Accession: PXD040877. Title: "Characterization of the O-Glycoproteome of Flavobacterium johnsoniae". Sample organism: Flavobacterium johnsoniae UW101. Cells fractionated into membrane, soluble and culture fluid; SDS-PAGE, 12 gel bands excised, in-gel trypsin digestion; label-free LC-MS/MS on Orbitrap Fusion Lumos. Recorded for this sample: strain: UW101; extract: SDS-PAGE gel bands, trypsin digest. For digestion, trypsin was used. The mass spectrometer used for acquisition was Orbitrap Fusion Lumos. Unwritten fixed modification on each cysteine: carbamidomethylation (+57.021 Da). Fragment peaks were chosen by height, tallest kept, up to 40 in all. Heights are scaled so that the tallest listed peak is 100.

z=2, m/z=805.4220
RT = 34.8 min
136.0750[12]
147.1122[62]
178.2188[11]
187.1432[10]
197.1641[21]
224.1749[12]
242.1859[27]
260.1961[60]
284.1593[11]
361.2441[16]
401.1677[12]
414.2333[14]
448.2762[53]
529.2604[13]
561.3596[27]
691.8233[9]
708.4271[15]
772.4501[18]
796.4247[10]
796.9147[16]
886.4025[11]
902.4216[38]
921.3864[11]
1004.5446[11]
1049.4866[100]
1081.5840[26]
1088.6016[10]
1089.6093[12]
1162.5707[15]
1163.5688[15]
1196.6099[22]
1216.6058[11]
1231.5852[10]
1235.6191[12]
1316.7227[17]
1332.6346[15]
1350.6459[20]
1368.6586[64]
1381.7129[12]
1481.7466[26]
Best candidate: KLGDDTNSAFISTLK
Assignment confidence: confident
Modifications: none; Chemical formula: C70H116N18O25; Calculated monoisotopic mass: 1608.8359 Da; Explained intensity: 77%; Backbone bonds with an ion: 10 of 14; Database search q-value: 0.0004; Protein match: beta-N-acetylhexosaminidase (Fjoh_4819, A5FAE4); Location: 451-465; Species: Flavobacterium johnsoniae
Fragment assignments:
147.1122  y1
224.1749  b2-H2O
242.1859  b2
260.1961  y2
361.2441  y3
401.1677  LGDD internal
414.2333  b4
448.2762  y4
529.2604  b5
561.3596  y5
708.4271  y6
796.4247  precursor-H2O²⁺
796.9147  precursor-NH3²⁺
902.4216  b9
1049.4866  b10
1081.5840  y10
1162.5707  b11
1163.5688  b11 isotope
1196.6099  y11
1231.5852  b12-H2O
1332.6346  b13-H2O
1350.6459  b13
1368.6586  y13
1481.7466  y14